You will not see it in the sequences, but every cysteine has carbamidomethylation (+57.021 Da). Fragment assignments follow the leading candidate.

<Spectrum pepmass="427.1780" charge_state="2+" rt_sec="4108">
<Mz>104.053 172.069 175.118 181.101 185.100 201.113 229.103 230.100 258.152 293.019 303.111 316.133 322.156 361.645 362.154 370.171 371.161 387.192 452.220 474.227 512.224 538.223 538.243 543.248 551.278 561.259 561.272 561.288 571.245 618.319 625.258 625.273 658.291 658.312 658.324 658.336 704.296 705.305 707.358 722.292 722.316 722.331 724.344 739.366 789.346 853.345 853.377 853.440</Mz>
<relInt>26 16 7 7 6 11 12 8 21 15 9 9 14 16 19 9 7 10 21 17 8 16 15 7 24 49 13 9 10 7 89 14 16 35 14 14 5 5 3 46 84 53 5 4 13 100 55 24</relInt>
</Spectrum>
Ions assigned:
m/z 175.118: y1
m/z 322.156: y2
m/z 538.223: y4
m/z 625.258: y5
m/z 722.316: y6
m/z 229.103: b2
m/z 316.133: b3
m/z 704.296: y6-H2O
m/z 104.053: M immonium
Sequences that fit:
1. MPSSEM[Oxidation]R [98%]
Elemental formula: C32H56N10O13S2
Calculated monoisotopic mass: 852.3470 Da
Precursor mass error: -6.5 ppm
Explained intensity: 26%
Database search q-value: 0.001
Measured neutral mass: 852.341 Da
Residues whose order the peaks leave open: S4-E5

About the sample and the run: Sample details: organism: Helicobacter pylori. The digest was prepared with trypsin.